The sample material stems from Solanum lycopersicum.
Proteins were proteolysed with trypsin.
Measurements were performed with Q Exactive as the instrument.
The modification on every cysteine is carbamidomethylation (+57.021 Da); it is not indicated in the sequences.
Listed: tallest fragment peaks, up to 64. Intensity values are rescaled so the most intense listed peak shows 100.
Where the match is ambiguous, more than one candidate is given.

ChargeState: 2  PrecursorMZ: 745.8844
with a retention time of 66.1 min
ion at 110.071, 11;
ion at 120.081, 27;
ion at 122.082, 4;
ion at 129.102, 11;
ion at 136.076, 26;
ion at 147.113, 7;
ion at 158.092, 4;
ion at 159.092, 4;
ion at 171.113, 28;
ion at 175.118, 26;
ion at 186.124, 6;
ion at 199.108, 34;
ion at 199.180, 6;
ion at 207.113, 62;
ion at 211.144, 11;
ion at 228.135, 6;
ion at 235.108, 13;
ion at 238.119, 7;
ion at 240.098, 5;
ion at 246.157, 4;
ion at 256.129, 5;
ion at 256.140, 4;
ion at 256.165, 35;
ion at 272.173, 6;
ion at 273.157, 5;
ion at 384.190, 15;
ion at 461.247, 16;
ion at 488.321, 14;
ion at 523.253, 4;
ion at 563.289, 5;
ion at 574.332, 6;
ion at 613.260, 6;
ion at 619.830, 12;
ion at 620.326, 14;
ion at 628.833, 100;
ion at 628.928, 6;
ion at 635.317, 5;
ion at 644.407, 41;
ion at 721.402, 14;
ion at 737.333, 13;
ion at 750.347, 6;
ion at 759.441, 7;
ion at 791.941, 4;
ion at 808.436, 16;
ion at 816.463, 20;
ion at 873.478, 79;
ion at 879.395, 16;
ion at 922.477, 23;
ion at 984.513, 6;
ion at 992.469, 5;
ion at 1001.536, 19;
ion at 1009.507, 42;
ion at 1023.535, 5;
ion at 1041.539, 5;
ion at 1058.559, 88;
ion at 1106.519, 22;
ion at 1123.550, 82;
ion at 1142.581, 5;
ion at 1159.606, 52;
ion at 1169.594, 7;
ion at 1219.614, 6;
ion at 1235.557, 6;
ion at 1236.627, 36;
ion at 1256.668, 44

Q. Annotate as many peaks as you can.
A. imm F at 120.081; y1-NH3+ at 158.092; int. PT-CO at 171.113; y1+ at 175.118; int. PT at 199.108; a2+ at 207.113; b2+ at 235.108; int. PTG-H2O at 238.119; int. PTG at 256.129; int. PTGQ at 384.190; y4+ at 488.321; y13-H2O++ at 619.830; y13-NH3++ at 620.326; y13++ at 628.833; y6+ at 644.407; y7+ at 759.441; y8+ at 816.463; y9+ at 873.478; y10-NH3+ at 984.513; y10+ at 1001.536; y11-NH3+ at 1041.539; y11+ at 1058.559; y12-NH3+ at 1142.581; y12+ at 1159.606; y13+ at 1256.668

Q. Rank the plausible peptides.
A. SFPTGQGGDGVSLLR, confident

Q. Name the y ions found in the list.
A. y1, y4, y6, y7, y8, y9, y10, y11, y12 and y13.

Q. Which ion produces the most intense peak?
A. Ion y13++ is the peak at m/z 628.833: the last 13 residues (PTGQGGDGVSLLR), charge 2+.

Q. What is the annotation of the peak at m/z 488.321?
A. m/z 488.321 corresponds to y4+, i.e. the last 4 residues (SLLR), charge 1+.